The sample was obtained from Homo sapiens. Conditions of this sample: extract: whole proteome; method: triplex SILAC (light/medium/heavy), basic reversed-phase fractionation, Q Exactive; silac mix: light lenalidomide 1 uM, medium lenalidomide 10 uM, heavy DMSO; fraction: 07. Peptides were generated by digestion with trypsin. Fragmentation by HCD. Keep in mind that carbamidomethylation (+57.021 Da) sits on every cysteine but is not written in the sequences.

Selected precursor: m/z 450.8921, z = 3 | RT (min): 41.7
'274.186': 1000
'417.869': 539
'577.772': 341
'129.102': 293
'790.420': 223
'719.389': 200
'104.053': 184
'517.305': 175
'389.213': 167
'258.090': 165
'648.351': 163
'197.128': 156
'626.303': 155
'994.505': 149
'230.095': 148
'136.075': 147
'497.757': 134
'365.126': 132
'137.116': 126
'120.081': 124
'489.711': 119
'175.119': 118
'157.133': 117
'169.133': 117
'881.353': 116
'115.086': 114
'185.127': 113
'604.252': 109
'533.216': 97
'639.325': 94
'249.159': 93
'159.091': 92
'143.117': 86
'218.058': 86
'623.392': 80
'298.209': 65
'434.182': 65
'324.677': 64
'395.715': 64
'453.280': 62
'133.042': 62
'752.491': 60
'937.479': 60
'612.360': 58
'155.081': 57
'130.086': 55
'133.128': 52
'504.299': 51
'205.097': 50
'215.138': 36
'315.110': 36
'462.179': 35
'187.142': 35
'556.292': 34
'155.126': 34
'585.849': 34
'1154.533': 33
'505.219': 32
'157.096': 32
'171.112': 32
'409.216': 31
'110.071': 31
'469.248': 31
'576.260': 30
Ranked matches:
#1 VPCGFAAMKDVR	very strong
Formula: C58H95N17O16S2; Cleavages seen: 11 of 11; Protein: ER degradation-enhancing alpha-mannosidase-like protein 3 (EDEM3, Q9BZQ6); Residues: 439-450; Protein's organism: Homo sapiens; Measured neutral mass: 1349.654 Da
Marked peaks: 175.119 -> y1+ | 274.186 -> y2+ | 389.213 -> y3+ | 517.305 -> y4+ | 648.351 -> y5+ | 324.677 -> y5++ | 719.389 -> y6+ | 790.420 -> y7+ | 395.715 -> y7++ | 937.479 -> y8+ | 469.248 -> y8++ | 994.505 -> y9+ | 497.757 -> y9++ | 1154.533 -> y10+ | 577.772 -> y10++ | 626.303 -> y11++ | 417.869 -> y11+++ | 197.128 -> b2+ | 169.133 -> a2+ | 205.097 -> internal GF | 218.058 -> internal CG | 230.095 -> internal PC-CO | 258.090 -> internal PC | 315.110 -> internal PCG | 365.126 -> internal CGF | 462.179 -> internal PCGF | 533.216 -> internal PCGFA | 604.252 -> internal PCGFAA | 104.053 -> imm. M | 120.081 -> imm. F | 133.042 -> imm. C(cam)